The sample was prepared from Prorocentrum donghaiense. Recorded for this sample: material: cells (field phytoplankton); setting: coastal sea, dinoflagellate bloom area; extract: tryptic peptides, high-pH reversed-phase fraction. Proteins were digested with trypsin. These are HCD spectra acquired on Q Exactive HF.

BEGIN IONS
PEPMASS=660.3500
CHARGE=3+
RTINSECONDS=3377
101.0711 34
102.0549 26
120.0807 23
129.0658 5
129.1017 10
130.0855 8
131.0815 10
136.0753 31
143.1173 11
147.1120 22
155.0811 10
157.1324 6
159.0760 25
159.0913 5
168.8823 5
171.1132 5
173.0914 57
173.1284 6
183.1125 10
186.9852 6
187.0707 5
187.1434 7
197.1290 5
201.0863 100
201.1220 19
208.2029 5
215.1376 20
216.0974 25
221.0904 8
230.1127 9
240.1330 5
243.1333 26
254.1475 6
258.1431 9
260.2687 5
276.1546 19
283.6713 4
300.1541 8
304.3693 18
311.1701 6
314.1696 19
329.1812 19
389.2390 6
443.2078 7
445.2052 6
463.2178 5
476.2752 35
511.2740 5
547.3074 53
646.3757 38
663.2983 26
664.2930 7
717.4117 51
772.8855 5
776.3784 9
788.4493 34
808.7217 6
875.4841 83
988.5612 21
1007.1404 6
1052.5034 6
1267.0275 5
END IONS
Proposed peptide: unknown